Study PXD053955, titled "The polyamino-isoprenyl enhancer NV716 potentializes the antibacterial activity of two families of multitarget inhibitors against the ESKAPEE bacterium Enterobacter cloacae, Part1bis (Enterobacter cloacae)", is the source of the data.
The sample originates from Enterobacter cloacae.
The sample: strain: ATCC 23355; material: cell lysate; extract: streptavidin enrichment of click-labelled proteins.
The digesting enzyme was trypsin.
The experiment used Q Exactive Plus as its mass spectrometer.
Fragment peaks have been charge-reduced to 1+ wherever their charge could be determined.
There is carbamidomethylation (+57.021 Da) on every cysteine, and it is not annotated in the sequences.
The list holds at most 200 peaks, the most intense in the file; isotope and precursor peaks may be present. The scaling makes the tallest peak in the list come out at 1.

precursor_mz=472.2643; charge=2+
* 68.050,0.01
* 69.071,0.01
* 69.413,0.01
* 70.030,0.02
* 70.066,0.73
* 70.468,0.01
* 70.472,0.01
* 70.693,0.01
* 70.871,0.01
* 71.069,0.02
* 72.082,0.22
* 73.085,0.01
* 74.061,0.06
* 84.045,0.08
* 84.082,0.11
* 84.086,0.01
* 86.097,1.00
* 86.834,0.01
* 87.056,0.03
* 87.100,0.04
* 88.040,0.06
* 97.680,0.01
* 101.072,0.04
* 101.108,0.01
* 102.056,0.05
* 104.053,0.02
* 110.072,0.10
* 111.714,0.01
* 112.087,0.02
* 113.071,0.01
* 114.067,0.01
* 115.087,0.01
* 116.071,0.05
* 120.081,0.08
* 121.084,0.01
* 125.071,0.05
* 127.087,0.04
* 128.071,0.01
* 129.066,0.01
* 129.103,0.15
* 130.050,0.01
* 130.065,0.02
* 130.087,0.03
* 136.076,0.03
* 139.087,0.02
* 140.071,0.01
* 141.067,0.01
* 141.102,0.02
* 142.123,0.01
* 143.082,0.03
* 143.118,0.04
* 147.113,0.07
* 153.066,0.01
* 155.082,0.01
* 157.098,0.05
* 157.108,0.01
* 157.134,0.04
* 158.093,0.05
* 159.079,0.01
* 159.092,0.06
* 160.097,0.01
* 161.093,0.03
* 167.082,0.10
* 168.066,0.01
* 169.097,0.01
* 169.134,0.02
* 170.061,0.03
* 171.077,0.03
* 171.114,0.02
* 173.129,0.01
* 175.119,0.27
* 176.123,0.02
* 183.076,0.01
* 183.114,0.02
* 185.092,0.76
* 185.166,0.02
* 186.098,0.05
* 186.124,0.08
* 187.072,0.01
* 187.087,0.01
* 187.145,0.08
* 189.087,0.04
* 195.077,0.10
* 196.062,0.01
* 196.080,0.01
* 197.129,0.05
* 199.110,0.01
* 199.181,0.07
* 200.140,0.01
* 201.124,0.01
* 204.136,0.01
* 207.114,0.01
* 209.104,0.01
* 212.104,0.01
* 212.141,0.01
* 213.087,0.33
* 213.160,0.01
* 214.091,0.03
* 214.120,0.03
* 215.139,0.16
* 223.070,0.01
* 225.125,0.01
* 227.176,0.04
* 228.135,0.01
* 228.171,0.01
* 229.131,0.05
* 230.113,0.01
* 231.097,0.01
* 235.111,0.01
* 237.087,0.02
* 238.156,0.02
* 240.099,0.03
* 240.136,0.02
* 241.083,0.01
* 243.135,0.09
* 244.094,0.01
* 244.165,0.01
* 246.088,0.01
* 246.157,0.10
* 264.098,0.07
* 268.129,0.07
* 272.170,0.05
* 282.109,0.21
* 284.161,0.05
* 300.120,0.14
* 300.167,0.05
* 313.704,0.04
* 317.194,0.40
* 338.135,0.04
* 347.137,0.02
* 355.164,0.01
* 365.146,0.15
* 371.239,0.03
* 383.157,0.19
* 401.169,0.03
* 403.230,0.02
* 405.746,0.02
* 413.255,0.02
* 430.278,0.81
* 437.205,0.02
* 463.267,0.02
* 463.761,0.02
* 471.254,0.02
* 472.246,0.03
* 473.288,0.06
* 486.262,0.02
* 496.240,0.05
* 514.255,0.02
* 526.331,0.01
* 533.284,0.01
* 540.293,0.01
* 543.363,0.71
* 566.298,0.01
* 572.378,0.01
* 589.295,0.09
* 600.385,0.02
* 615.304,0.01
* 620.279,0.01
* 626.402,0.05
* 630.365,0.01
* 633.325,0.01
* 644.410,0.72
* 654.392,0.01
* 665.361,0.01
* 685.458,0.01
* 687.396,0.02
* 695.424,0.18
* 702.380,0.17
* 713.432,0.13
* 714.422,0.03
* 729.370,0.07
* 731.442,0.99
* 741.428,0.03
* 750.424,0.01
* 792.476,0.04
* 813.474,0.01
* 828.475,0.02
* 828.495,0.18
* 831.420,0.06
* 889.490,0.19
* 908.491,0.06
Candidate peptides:
1. DPSTLLAAR, probability 99%
Mods: none; Molecular formula: C40H70N12O14; Monoisotopic mass: 942.5134 Da; Mass error: +0.6 ppm; Explained intensity: 69%; Cleavages seen: 8 of 8; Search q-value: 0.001; Observed mass: 942.514 Da
Matched peaks: 175.119 is y_1 | 246.157 is y_2 | 317.194 is y_3 | 430.278 is y_4 | 543.363 is y_5 | 644.410 is y_6 | 731.442 is y_7 | 828.495 is y_8 | 213.087 is b_2 | 300.120 is b_3 | 401.169 is b_4 | 514.255 is b_5 | 157.108 is y_1-18 | 158.093 is y_1-17 | 229.131 is y_2-17 | 300.167 is y_3-17 | 413.255 is y_4-17 | 526.331 is y_5-17 | 626.402 is y_6-18 | 313.704 is y_6-18^2 | 713.432 is y_7-18 | 714.422 is y_7-17 | 405.746 is y_8-18^2 | 195.077 is b_2-18 | 282.109 is b_3-18 | 383.157 is b_4-18 | 496.240 is b_5-18 | 88.040 is a_1 | 185.092 is a_2 | 486.262 is a_5 | 115.087 is internal AA-28 | 143.082 is internal AA | 161.093 is internal ST-28 | 171.077 is internal ST-18 | 187.145 is internal TL-28 | 189.087 is internal ST | 197.129 is internal TL-18 | 199.181 is internal LL-28 | 215.139 is internal TL | 227.176 is internal LL | 70.066 is imm(P) | 74.061 is imm(T) | 86.097 is imm(L/I) | 112.087 is imm(R-17) | 87.100 is imm(L/I) iso1 | 176.123 is y_1 iso1 | 186.098 is a_2 iso1 | 196.080 is b_2-18 iso1 | 214.091 is b_2 iso1